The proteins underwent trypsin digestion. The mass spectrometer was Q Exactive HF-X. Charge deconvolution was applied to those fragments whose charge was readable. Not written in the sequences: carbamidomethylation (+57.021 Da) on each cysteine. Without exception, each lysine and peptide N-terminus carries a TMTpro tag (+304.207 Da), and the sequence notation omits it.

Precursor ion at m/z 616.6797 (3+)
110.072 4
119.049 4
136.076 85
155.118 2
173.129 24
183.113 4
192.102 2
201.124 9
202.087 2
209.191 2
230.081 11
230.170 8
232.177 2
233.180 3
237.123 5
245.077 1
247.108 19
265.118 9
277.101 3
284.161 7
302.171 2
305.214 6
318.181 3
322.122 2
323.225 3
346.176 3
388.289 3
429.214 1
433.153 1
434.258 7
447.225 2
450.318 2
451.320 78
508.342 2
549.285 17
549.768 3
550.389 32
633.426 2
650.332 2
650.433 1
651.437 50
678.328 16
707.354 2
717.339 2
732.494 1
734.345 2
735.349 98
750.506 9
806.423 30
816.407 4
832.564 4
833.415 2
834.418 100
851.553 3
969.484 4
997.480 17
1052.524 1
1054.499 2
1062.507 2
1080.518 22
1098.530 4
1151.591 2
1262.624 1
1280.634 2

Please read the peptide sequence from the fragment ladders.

Since the precursor at m/z 616.6797 has charge 3+, its neutral mass is 1847.017 Da.

y ions: C-terminus first, starting mass water plus a proton (19.018):
y1 451.320: +432.302 = K(+304.21)
y2 550.389: +99.069 = V
y3 651.437: +101.048 = T
y4 750.506: +99.069 = V
y5 851.553: +101.047 = T
Gap from the last y ion to MH+: 996.47 = a stretch of undetermined residues

b series | from N-terminus | start H+ (1.007):
b1 434.258: +433.251 = E with the terminal +304.21
b2 549.285: +115.027 = D
b3 678.328: +129.043 = E
b4 735.349: +57.021 = G
b5 834.418: +99.069 = V
b6 997.480: +163.062 = Y
b7 1098.530: +101.050 = T

Assigned peptide EDEGVYTVTVK, theoretical mass 1847.017 Da.

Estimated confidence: 99%
Fragment ions: 136.076 [Y immonium], 173.129 [internal TV-CO], 183.113 [internal TV-H2O], 201.124 [internal TV], 237.123 [internal YT-CO], 245.077 [internal DE], 247.108 [internal YT-H2O], 265.118 [internal YT], 284.161 [internal TVT-H2O], 302.171 [internal TVT], 305.214 [tag ion], 434.258 [b(1)], 451.320 [y(1)], 549.285 [b(2)], 550.389 [y(2)], 633.426 [y(3)-H2O], 650.332 [a(3)], 651.437 [y(3)], 678.328 [b(3)], 707.354 [a(4)], 717.339 [b(4)-H2O], 732.494 [y(4)-H2O], 735.349 [b(4)], 750.506 [y(4)], 806.423 [a(5)], 816.407 [b(5)-H2O], 834.418 [b(5)], 851.553 [y(5)], 969.484 [a(6)], 997.480 [b(6)], 1080.518 [b(7)-H2O], 1098.530 [b(7)], 1280.634 [b(9)-H2O]